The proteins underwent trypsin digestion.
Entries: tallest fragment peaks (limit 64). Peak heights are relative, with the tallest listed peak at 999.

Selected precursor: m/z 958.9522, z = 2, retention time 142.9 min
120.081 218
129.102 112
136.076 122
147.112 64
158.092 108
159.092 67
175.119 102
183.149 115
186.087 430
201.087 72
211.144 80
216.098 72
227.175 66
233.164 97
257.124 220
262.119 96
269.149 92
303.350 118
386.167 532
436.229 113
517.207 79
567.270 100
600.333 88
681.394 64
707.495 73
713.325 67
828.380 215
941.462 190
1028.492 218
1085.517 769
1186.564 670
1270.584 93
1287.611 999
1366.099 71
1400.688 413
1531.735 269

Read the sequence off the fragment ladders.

The precursor, m/z 958.9522 with charge state 2+, has neutral mass 1915.890 Da.

y series, C-terminal residue first, counted from water plus a proton (19.018):
y1 175.119: +156.101 = R
y3 436.229: +261.110 = a gap (could be F + N, in either order)
y4 567.270: +131.041 = M
y6 828.380: +261.110 = a gap (could be F + N, in either order)
y7 941.462: +113.082 = L/I
y8 1028.492: +87.030 = S
y9 1085.517: +57.025 = G
y10 1186.564: +101.047 = T
y11 1287.611: +101.047 = T
y12 1400.688: +113.077 = L/I
y13 1531.735: +131.047 = M
Subtract the last y ion from the whole peptide (MH+): 385.16 = a gap, left open

The b ions, taken from the N-terminus, build up from a proton (1.007):
b2 186.087: +185.080 = a gap (could be A + N, or G + Q, in either order)
b3 257.124: +71.037 = A
b4 386.167: +129.043 = E
b5 517.207: +131.040 = M

Reading, N- to C-terminus: <gap 185.080>AEMLTTGSL<gap 261.110>M<gap 261.110>R (unresolved stretches are given as masses). Each L may be isoleucine.

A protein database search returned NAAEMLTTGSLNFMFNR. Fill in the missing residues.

185.080 = NA (calculated 185.080)
261.110 = NF (calculated 261.111)
261.110 = FN (calculated 261.111)
The whole peptide comes to 1915.892 Da, against 1915.890 measured.

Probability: 99%
Annotated peaks: 1287.61 y11+; 1085.52 y9+; 1186.56 y10+; 386.17 b4+; 186.09 b2+; 1400.69 y12+; 1531.74 y13+; 257.12 b3+; 120.08 F immonium; 1028.49 y8+; 828.38 y6+; 941.46 y7+; 436.23 y3+; 158.09 a2+; 175.12 y1+; 567.27 y4+; 262.12 int. NF; 1270.58 y11-NH3+; 517.21 b5+; 201.09 int. AE; 713.33 b7-H2O+